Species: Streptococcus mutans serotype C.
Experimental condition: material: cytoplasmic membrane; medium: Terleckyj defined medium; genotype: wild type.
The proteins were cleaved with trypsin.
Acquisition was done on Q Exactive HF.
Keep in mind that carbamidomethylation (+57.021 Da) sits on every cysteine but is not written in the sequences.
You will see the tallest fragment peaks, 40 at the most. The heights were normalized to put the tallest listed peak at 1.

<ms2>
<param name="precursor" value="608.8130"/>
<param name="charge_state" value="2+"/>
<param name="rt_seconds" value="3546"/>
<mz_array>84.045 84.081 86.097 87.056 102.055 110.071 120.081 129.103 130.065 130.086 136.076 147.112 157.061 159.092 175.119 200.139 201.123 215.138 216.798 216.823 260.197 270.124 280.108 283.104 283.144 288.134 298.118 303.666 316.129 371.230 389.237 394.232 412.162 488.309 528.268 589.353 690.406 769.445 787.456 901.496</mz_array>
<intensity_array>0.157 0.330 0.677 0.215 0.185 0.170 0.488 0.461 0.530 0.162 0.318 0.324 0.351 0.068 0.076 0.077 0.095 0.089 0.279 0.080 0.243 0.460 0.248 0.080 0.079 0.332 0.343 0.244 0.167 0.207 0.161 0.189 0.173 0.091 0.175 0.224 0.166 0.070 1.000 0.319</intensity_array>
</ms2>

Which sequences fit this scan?
EWNPTTVELK (prob. 99%)

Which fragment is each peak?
{"84.045": "Imm-E-H2O", "84.081": "Imm-K-NH3", "86.097": "Imm-L/I", "87.056": "Imm-N", "102.055": "a1", "129.103": "y1-H2O", "130.086": "y1-NH3", "147.112": "y1", "159.092": "Imm-W", "201.123": "internal-TV", "260.197": "y2", "288.134": "a2", "298.118": "b2-H2O", "316.129": "b2", "371.230": "y3-H2O", "389.237": "y3", "394.232": "y7++", "412.162": "b3-H2O", "488.309": "y4", "528.268": "internal-PTTVE", "589.353": "y5", "690.406": "y6", "769.445": "y7-H2O", "787.456": "y7", "901.496": "y8"}